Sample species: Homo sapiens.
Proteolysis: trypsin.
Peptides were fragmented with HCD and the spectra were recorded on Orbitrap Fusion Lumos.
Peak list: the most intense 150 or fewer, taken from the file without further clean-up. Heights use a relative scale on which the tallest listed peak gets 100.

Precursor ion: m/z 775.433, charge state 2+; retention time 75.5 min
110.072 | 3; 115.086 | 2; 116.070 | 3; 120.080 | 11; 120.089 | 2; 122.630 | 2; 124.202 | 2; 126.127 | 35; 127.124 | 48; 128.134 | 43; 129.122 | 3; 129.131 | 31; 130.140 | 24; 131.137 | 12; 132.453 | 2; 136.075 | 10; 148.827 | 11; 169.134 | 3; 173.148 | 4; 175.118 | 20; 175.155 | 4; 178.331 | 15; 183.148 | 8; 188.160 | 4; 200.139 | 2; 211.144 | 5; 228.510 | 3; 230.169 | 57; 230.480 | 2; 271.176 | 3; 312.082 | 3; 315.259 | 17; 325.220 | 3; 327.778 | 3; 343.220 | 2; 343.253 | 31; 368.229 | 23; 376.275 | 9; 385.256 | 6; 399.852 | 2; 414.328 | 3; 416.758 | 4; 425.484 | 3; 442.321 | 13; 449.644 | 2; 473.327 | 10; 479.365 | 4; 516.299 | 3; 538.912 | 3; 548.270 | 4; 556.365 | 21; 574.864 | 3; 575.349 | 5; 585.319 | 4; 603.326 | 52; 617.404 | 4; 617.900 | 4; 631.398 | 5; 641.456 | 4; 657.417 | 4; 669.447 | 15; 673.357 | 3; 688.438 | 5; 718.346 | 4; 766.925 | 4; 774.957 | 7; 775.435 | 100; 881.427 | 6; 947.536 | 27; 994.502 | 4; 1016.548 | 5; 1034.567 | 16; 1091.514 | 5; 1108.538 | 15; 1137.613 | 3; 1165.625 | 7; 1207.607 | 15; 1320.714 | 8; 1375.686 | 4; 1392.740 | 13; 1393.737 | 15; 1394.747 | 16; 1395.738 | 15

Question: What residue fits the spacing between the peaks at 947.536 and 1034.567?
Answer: The gap is 87.031, which matches serine (S), residue mass 87.032.

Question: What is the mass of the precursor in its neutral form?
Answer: A neutral mass of 1548.851 Da follows from (m/z − 1.00728) × 2.

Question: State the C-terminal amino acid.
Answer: That is arginine (R).

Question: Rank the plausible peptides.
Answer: (tmt)-LVNIYDSMPLR
Reliability: confident, 99%
Competing matches: none close

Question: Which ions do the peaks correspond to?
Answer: 175.12 is y1, 385.26 is y3, 516.30 is y4, 603.33 is y5, 718.35 is y6, 881.43 is y7, 994.50 is y8, 1108.54 is y9, 1207.61 is y10, 343.25 is b1, 442.32 is b2, 556.37 is b3, 669.45 is b4, 947.54 is b6, 1034.57 is b7, 1165.63 is b8, 271.18 is y2-NH3, 368.23 is y3-NH3, 585.32 is y5-H2O, 1091.51 is y9-NH3, 1016.55 is b7-H2O, 315.26 is a1, 414.33 is a2, 641.46 is a4, 1137.61 is a8, 766.93 is p-NH3++, 775.44 is p++, 183.15 is internal-PL-CO, 211.14 is internal-PL, 136.08 is Imm-Y, 230.17 is intact tag, 126.13 is reporter ion, 127.12 is reporter ion, 128.13 is reporter ion, 129.13 is reporter ion, 130.14 is reporter ion, 131.14 is reporter ion

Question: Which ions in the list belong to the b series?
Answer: b1, b2, b3, b4, b6, b7 and b8.

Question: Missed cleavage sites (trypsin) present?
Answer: It has none.

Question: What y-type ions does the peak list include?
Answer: y1, y3, y4, y5, y6, y7, y8, y9 and y10.

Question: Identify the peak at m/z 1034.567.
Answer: m/z 1034.567 is assigned as b7, that is, the first 7 residues (LVNIYDS), charge 1+.